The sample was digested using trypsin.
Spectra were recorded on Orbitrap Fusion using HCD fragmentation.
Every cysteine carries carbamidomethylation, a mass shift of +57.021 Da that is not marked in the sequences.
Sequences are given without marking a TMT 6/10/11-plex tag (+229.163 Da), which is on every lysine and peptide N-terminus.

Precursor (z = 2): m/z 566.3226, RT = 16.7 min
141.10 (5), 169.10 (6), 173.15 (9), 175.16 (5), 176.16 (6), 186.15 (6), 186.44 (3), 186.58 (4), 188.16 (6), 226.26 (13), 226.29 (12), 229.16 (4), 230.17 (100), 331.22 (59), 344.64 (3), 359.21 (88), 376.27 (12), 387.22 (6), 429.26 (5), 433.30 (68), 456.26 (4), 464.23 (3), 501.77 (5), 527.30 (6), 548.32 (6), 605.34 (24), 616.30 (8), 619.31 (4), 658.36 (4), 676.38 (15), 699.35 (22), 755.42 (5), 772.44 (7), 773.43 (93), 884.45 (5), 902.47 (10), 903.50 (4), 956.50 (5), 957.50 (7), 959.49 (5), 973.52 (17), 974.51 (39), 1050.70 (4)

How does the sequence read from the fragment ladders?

The precursor, m/z 566.3226 with charge state 2+, has neutral mass 1130.631 Da.

With water plus a proton (19.018) as the starting point, the y ladder from the C-terminus reads:
y1 376.27: +357.25 = K(+229.16)
y2 433.30: +57.03 = G
y3 548.32: +115.02 = D
y4 605.34: +57.02 = G
y5 676.38: +71.04 = A
y6 773.43: +97.05 = P
MH+ minus the last y ion: 358.21 = E with the terminal +229.16

The b-ion series, read from the N-terminus, with a start of 1.007 (one proton):
b1 359.21: +358.20 = E with the terminal +229.16
b2 456.26: +97.05 = P
b3 527.30: +71.04 = A
b5 699.35: +172.05 = a gap that may be D + G (this step gives no order)
Spacing between the final b ion and MH+ minus water: 414.28 = a gap that may be G + K(+229.16) (this step gives no order)

EPAGDGK, calculated mass 1130.634 Da, is the peptide that was matched.

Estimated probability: 99%
Peak identities: 230.17 is intact tag | 773.43 is y6 | 359.21 is b1 | 433.30 is y2 | 331.22 is a1 | 605.34 is y4 | 699.35 is b5 | 676.38 is y5 | 376.27 is y1 | 387.22 is y6^2+ | 548.32 is y3 | 527.30 is b3 | 169.10 is internal-PA | 141.10 is internal-PA-CO | 755.42 is y6-H2O | 456.26 is b2 | 658.36 is y5-H2O